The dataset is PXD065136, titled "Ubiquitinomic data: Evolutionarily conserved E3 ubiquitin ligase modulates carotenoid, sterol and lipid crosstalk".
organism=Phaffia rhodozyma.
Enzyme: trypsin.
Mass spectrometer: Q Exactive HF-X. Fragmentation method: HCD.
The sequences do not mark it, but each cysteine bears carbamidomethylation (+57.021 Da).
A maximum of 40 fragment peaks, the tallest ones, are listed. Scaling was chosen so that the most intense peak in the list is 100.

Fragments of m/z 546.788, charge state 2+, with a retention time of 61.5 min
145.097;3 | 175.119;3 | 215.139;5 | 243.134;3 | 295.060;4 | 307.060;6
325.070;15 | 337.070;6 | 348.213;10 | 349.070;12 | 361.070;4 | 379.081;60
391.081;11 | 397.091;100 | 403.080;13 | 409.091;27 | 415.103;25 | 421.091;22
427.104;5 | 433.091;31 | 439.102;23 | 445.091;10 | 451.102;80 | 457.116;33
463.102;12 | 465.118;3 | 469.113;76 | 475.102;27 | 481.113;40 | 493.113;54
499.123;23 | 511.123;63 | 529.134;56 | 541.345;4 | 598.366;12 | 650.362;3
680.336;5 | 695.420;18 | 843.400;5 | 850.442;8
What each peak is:
mz,ion
175.119,y1+ +R
650.362,y5+
850.442,y7+ +AE
243.134,b2+ +LE
215.139,a2+
Ranked matches:
1. LEAENFTLR: 90%
Theoretical neutral mass: 1091.5611 Da; Share of listed intensity explained: 2%; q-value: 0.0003; Organism: Phaffia rhodozyma; Precursor neutral mass: 1091.561 Da; Order not shown by the fragments: L1-E2, A3-E4, N5-L8